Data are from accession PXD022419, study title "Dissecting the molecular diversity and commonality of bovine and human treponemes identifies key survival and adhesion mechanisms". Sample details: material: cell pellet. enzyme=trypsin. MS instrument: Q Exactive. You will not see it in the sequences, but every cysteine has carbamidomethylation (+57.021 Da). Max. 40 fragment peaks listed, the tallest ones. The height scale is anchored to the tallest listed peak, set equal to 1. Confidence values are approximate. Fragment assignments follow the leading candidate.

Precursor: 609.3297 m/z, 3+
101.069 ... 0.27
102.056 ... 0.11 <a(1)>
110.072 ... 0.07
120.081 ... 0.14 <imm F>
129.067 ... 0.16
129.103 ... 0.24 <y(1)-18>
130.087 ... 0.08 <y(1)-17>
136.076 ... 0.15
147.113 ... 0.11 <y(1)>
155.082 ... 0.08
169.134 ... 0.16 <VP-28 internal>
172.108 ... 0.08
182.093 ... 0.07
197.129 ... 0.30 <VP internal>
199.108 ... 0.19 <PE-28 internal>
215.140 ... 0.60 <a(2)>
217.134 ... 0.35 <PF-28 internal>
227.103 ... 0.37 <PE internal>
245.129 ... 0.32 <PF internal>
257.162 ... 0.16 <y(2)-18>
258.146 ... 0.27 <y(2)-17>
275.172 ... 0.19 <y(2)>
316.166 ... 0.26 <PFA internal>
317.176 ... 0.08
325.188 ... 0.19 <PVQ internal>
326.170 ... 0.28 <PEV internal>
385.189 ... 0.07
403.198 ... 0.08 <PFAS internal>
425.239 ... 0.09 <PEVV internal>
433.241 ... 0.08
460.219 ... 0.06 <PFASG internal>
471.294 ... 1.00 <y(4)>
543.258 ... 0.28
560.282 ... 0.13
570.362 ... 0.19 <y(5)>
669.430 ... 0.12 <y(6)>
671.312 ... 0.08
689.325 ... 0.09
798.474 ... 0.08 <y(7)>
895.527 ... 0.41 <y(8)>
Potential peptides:
1. EIPFASGTQPEVVPVQK - 90%
Modified residues: none
Chemical formula: C83H132N20O26
Theoretical neutral mass: 1824.9622 Da
Mass error: +2.8 ppm
Intensity explained: 79%
Cleavages seen: 7 of 16
Source protein: Probable endolytic peptidoglycan transglycosylase RlpA (rlpA, A0AA87NSI9)
Neutral mass: 1824.967 Da
Order not fixed by the main ion series: E1-Q9, P14-V15